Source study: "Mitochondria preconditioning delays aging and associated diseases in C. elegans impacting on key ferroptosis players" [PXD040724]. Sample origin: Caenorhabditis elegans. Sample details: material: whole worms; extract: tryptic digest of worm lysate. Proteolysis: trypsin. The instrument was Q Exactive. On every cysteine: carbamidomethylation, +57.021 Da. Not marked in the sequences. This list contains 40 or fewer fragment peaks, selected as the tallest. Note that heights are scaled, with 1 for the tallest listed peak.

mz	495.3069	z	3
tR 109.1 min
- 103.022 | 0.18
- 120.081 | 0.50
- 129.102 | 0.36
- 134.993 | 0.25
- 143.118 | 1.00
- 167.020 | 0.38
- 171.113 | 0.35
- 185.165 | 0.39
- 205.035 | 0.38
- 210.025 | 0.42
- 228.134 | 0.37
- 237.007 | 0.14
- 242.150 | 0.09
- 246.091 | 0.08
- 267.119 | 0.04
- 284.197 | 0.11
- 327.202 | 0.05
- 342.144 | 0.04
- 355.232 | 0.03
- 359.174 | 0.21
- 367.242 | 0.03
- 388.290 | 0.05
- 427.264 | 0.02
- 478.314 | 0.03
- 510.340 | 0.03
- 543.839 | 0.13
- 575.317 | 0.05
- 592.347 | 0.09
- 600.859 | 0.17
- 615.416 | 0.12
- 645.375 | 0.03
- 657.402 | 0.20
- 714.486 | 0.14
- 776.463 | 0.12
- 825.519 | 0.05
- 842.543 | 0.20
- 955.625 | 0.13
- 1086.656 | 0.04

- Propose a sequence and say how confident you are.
  AVINMLQVNILKK
Confidence: confident

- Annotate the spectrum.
  143.118 [a2]; 228.134 [internal IN]; 129.102 [y1-18]; 171.113 [b2]; 359.174 [internal INM]; 657.402 [y11(2+)]; 842.543 [y7]; 600.859 [y10(2+)]; 714.486 [y6]; 543.839 [y9(2+)]; 955.625 [y8]; 615.416 [y5]; 284.197 [b3]; 592.347 [y10-17(2+)]; 242.150 [internal LQ]; 246.091 [internal NM]; 825.519 [y7-17]; 388.290 [y3]; 327.202 [internal VIN]; 1086.656 [y9]; 478.314 [y8(2+)]